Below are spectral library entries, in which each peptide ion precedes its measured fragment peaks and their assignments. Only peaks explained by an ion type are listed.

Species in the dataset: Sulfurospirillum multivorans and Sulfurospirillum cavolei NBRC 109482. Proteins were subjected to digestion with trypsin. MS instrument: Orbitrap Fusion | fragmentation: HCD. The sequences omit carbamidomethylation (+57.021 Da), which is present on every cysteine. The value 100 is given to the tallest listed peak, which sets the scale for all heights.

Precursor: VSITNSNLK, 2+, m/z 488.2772
129.102 12.3 "y1-H2O"
130.086 2.8 "y1-NH3"
147.113 5.3 "y1"
159.113 29.0 "a2"
169.097 3.3 "b2-H2O"
173.128 16.8 "int SI-CO"
187.108 29.7 "b2"
187.144 11.4 "int IT-CO"
201.123 7.1 "int SI"
202.082 3.7 "int NS"
215.139 7.7 "int IT"
216.098 3.4 "int TN"
260.197 3.2 "y2"
282.181 8.7 "b3-H2O"
302.171 2.9 "int SIT"
316.125 2.1 "int NSN"
357.213 2.4 "y3-NH3"
374.240 6.6 "y3"
386.222 2.0 "y7-H2O++"
395.227 2.2 "y7++"
417.173 4.3 "int TNSN"
429.209 2.5 "int NSNL"
429.738 4.3 "y8-H2O++"
444.246 1.9 "y4-NH3"
461.272 11.8 "y4"
558.288 3.4 "y5-NH3"
575.315 28.1 "y5"
658.352 3.6 "y6-H2O"
659.335 5.0 "y6-NH3"
676.363 100.0 "y6"
771.436 2.5 "y7-H2O"
772.418 2.1 "y7-NH3"
789.447 53.6 "y7"
858.469 8.4 "y8-H2O"
859.453 3.0 "y8-NH3"
876.479 75.7 "y8"
ID confidence: confident

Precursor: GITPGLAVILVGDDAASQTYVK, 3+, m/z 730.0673
129.102 18.7 "y1-H2O"
130.086 16.1 "y1-NH3"
136.076 25.0 "imm Y"
143.118 81.3 "a2"
147.113 29.3 "y1"
155.082 8.5 "int PG"
171.113 76.3 "b2"
185.165 10.7 "int VI-CO"
213.160 11.0 "int VI"
227.175 8.7 "int IL"
246.181 18.3 "y2"
268.166 20.1 "int PGL"
272.160 46.4 "b3"
284.197 10.1 "int LAV"
288.083 14.3 "int GDD"
339.203 34.6 "int PGLA"
387.151 15.2 "int VGDD"
397.281 9.1 "int LAVI"
409.245 19.9 "y3"
438.271 55.1 "int PGLAV"
510.293 25.4 "y4"
521.309 8.8 "b6-H2O"
539.319 19.4 "b6"
551.356 54.1 "int PGLAVI"
610.357 9.6 "b7"
638.352 15.6 "y5"
691.415 12.2 "b8-H2O"
709.425 19.7 "b8"
725.384 69.2 "y6"
796.421 64.4 "y7"
804.499 16.3 "b9-H2O"
822.509 23.4 "b9"
867.458 29.9 "y8"
917.583 9.3 "b10-H2O"
935.596 11.6 "b10"
982.485 21.6 "y9"
1097.512 25.8 "y10"
1136.523 12.7 "y11-H2O"
1154.533 100.0 "y11"
1253.603 32.7 "y12"
1366.687 17.4 "y13"
1479.771 9.2 "y14"
ID confidence: confident

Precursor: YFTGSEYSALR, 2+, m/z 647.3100
120.081 18.3 "imm F"
136.076 67.3 "imm Y"
159.076 3.0 "int TG"
175.119 11.5 "y1"
221.128 3.4 "int FT-CO"
249.123 4.3 "int FT"
283.144 76.6 "a2"
288.203 2.1 "y2"
311.139 19.3 "b2"
359.240 2.9 "y3"
412.186 3.5 "b3"
446.272 10.2 "y4"
483.239 6.2 "y9-H2O++"
556.773 8.7 "y10-H2O++"
609.336 20.7 "y5"
638.305 3.6 "prec-H2O++"
738.379 11.8 "y6"
825.411 16.6 "y7"
882.432 47.0 "y8"
965.469 6.1 "y9-H2O"
983.480 100.0 "y9"
1112.537 2.7 "y10-H2O"
1130.549 9.5 "y10"
ID confidence: confident

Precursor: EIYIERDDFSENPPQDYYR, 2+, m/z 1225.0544
136.076 8.2 "imm Y"
175.119 23.6 "y1"
215.139 6.3 "a2"
243.134 7.0 "b2"
244.093 5.1 "int EN"
321.155 5.4 "y2-NH3"
338.182 4.3 "y2"
406.197 8.3 "b3"
438.198 5.7 "int ENPP"
501.246 94.3 "y3"
616.274 5.3 "y4"
804.425 4.4 "b6"
901.393 23.0 "y14++"
919.452 22.4 "b7"
921.409 12.2 "y7-NH3"
938.437 58.9 "y7"
1034.479 49.3 "b8"
1052.481 22.0 "y8"
1103.989 4.6 "y17++"
1160.528 15.3 "y18++"
1161.031 25.6 "y18++ 13C"
1216.045 100.0 "prec-H2O++"
1397.623 17.0 "b11"
1415.623 34.2 "y11"
1494.644 5.5 "b12-NH3"
1511.662 23.5 "b12"
1530.646 8.7 "y12"
1948.855 20.0 "b16"
ID confidence: confident

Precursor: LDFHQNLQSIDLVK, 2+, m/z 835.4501
110.071 71.7 "imm H"
120.081 29.4 "imm F"
129.102 51.9 "y1-H2O"
130.086 45.1 "y1-NH3"
147.113 100.0 "y1"
185.165 47.2 "int LV-CO"
201.123 25.6 "a2"
213.160 58.0 "int LV"
229.118 30.6 "b2"
246.181 60.9 "y2"
257.140 17.4 "int FH-CO"
266.125 17.1 "int HQ"
285.134 48.6 "int FH"
316.150 37.4 "int SID"
359.265 50.0 "y3"
413.193 21.3 "int FHQ"
444.209 15.1 "int QSID"
474.292 48.3 "y4"
485.251 58.3 "a4"
513.246 57.7 "b4"
533.259 17.7 "b9-H2O++"
542.265 18.5 "b9++"
641.304 52.6 "b5"
647.860 89.4 "y11++"
656.321 51.7 "b11++"
674.410 43.6 "y6"
712.885 15.6 "y12-NH3++"
721.395 84.6 "y12++"
755.348 37.1 "b6"
778.908 18.0 "y13++"
802.468 28.4 "y7"
826.940 36.0 "prec-NH3++"
868.432 55.2 "b7"
915.552 30.7 "y8"
996.491 49.5 "b8"
1029.595 77.9 "y9"
1083.523 34.4 "b9"
1140.628 32.0 "y10-NH3"
1157.653 65.6 "y10"
1196.607 16.0 "b10"
1311.635 60.1 "b11"
1424.719 24.6 "b12"
ID confidence: confident